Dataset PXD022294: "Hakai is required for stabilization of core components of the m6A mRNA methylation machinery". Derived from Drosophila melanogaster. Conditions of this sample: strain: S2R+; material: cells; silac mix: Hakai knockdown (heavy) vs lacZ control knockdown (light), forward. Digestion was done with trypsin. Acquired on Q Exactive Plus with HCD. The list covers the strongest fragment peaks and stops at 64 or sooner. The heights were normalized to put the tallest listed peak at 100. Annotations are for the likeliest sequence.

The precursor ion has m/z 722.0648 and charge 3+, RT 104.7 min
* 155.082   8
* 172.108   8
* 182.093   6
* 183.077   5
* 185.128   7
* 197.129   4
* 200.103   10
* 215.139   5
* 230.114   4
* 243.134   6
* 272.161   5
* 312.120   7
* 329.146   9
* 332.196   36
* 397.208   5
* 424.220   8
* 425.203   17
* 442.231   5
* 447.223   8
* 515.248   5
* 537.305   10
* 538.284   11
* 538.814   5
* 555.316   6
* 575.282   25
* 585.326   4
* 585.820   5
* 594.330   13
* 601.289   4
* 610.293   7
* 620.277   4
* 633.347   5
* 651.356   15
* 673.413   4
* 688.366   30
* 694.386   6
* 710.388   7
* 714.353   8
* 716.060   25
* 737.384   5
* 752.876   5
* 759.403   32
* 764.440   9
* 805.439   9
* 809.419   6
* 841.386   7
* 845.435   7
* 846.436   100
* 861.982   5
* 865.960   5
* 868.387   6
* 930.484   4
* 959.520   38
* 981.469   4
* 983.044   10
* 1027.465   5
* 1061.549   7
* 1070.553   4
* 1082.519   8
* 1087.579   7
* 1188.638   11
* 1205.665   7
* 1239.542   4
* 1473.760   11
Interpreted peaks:
y1 +R[Label:13C(6)15N(4)] 185.128
y2 +F 332.196
y3 +D 447.223
y4 +Q 575.282
y5 +I 688.366
y6 +A 759.403
y7 +S 846.436
y8 +I 959.520
y9 +Q 1087.579
y10 +T 1188.638
y13 +PTS 1473.760
y13++ 737.384
y14++ +K[Label:13C(6)15N(2)] 805.439
y15++ +L 861.982
y17++ +EL 983.044
b2 +QA 200.103
b3 +E 329.146
b4 +L 442.231
b5 +L 555.316
b11 1205.665
y9-NH3 1070.553
b2-H2O 182.093
b2-NH3 183.077
b3-NH3 312.120
b4-H2O 424.220
b4-NH3 425.203
b5-H2O 537.305
b5-NH3 538.284
b6-H2O 673.413
b11-H2O++ 594.330
b13-H2O++ 694.386
a2 172.108
precursor-H2O+++ 716.060
internal-EL-CO 215.139
internal-TQ 230.114
internal-EL 243.134
internal-ISA 272.161
internal-PTSTQ 515.248
Sequences that fit:
* QAELLK[Label:13C(6)15N(2)]PTSTQISAIQDFR[Label:13C(6)15N(4)]	99%
Calculated mass: 2163.1655 Da
Mass error: +3.3 ppm
Bond coverage: 15 of 18
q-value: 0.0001
Protein match: Adenylyl cyclase-associated protein (capt, Q9VPX6)
Residues: 419-437
Organism: Drosophila melanogaster
Residues whose order the peaks leave open: Q1-A2, P7-S9